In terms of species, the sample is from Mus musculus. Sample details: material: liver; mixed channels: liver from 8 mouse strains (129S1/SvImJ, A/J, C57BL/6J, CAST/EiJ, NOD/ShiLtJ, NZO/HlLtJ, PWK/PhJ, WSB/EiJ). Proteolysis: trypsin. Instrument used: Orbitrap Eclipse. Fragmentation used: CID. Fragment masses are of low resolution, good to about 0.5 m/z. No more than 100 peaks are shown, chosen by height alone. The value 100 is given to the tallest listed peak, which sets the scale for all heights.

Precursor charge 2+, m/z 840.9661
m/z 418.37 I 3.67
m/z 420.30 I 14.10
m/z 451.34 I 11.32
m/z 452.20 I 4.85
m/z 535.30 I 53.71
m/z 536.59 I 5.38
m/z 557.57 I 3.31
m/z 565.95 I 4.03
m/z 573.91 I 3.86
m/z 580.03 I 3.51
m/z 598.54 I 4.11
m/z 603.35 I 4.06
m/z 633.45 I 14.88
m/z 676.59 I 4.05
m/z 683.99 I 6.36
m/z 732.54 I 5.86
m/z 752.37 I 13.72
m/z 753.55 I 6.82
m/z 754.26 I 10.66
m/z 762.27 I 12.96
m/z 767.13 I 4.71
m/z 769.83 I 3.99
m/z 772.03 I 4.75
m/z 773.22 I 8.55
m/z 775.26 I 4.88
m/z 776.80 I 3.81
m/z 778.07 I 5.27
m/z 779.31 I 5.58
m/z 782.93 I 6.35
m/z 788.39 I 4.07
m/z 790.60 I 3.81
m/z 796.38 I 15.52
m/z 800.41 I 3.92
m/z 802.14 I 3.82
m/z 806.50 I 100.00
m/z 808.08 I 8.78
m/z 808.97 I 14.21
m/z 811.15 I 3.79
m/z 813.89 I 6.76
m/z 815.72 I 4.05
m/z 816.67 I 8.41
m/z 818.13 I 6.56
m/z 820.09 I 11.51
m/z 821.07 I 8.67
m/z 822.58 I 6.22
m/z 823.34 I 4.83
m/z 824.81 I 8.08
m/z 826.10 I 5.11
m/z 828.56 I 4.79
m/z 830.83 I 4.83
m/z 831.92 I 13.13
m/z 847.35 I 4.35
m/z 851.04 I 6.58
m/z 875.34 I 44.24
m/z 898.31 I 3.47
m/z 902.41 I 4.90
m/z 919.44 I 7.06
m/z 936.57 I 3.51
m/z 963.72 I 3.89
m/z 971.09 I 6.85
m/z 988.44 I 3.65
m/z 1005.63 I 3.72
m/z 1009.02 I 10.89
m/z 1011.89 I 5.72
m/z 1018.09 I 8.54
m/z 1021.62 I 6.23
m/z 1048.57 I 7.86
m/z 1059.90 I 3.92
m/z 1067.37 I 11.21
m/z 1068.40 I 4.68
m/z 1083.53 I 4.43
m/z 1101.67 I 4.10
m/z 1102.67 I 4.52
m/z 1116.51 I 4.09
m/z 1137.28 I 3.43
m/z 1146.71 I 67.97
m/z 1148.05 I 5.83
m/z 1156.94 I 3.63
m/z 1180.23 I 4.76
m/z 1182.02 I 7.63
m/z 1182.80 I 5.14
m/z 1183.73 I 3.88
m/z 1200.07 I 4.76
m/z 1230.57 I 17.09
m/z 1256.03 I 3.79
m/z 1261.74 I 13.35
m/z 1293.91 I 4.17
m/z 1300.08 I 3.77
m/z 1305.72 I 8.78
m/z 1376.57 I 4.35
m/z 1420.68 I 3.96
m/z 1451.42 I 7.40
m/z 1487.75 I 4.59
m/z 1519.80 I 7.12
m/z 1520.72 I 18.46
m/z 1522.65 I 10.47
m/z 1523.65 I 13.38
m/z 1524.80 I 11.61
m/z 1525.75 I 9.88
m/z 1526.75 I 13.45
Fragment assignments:
420.30 → b1
451.34 → y1
535.30 → b2
573.91 → y8^2
806.50 → y4
831.92 → parent-H2O^2
875.34 → b6
1083.53 → b8-H2O
1101.67 → b8
1146.71 → y8
1230.57 → b9
1261.74 → y9
Leading candidate: [+304.2071]-DN[+0.9840]GGLIPEEK[+304.2071] [95%]
PTMs: a TMTpro tag on the N-terminus, deamidation on N2 and a TMTpro tag on K10; Mass error: -3.0 ppm; Bond coverage: 5 of 9; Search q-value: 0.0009; Neutral mass: 1679.918 Da